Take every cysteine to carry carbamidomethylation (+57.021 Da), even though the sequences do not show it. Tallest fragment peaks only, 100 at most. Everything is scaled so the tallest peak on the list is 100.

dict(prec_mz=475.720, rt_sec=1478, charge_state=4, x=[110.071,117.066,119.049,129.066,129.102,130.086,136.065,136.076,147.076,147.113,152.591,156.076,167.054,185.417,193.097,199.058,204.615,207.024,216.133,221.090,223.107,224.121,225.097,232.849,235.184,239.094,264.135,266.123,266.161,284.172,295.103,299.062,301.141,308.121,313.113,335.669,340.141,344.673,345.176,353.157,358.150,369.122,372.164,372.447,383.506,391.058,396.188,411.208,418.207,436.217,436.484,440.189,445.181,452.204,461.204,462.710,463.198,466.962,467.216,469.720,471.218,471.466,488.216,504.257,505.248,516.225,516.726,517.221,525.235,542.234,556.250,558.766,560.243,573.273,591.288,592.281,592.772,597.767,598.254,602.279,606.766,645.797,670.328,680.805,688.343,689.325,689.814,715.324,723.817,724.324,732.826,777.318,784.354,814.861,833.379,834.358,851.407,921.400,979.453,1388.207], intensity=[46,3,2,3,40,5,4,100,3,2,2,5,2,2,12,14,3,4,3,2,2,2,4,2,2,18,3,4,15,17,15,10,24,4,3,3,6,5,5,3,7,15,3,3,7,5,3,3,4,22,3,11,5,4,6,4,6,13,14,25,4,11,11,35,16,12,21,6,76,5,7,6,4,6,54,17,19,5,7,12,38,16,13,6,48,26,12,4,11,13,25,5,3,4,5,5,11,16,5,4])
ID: KSGYSSSSHQYPSGYHK
Chance of being right: 99%
Other contenders: none close
Modifications: none; Calculated monoisotopic mass: 1898.8547 Da; Intensity explained: 70%; Backbone bonds with an ion: 13 of 16; Source protein: Serine/threonine-protein kinase PAK 5 (PAK5, Q9P286); Location: 363-379; Observed mass: 1898.851 Da; Residues whose order the peaks leave open: K1-S2, G3-Y4
Matched peaks:
y1	147.11
y2	284.17
y3++	224.12
y4	504.26
y5	591.29
y6	688.34
y6++	344.67
y7	851.41
y8	979.45
y9++	558.77
y10++	602.28
y11++	645.80
y13++	732.83
b2	216.13
b4	436.22
b8	784.35
b9	921.40
b9++	461.20
b10++	525.24
b11++	606.77
y1-H2O	129.10
y1-NH3	130.09
y2-H2O	266.16
y5-H2O	573.27
y6-H2O	670.33
y6-H2O++	335.67
y12-NH3++	680.81
y13-H2O++	723.82
y13-NH3++	724.32
y15-NH3++	834.36
b4-H2O	418.21
b6-H2O	592.28
b9-H2O++	452.20
b10-H2O++	516.23
b10-NH3++	516.73
b11-H2O++	597.77
b11-NH3++	598.25
b13-H2O++	689.81
precursor-H2O++++	471.22
precursor-NH3++++	471.47
internal GY-CO	193.10
internal GY	221.09
internal SH	225.10
internal HQ	266.12
internal SGY	308.12
internal SHQ	353.16
internal GYH	358.15
internal SSHQ	440.19
internal SGYH	445.18
internal PSGYH	542.23
immonium H	110.07
immonium Y	136.08

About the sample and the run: Sample origin: Homo sapiens. The data were collected using HCD fragmentation.